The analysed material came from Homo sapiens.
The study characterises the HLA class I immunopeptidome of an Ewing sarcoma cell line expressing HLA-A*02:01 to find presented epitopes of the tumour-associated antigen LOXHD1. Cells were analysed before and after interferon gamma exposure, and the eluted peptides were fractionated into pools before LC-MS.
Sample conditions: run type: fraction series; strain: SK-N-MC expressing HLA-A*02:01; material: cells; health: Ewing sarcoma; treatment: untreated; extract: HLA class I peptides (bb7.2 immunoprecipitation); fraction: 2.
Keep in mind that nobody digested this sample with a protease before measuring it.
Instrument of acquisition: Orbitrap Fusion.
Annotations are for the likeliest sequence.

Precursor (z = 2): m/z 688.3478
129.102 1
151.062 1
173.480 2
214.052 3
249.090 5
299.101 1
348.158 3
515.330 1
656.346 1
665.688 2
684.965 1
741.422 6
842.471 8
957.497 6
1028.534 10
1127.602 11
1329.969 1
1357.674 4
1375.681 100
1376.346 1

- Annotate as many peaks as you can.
  prec+ 1375.681
y(10)+ 1127.602
y(9)+ 1028.534
y(7)+ 842.471
y(8)+ 957.497
y(6)+ 741.422
b(2)+ 249.090
b(3)+ 348.158
y(4)+ 515.330
prec-CH4SO++ 656.346

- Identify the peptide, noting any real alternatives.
  TM(ox)VADTPENLRL (confidence 0.99)

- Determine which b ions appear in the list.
  b2 and b3.

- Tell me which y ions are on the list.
  y4, y6, y7, y8, y9 and y10.

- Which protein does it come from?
  LIM and SH3 domain protein 1 (LASP1, Q14847), residues 63 to 74.

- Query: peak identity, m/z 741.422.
  For m/z 741.422, the assignment is y(6)+: the last 6 residues (PENLRL), charge 1+.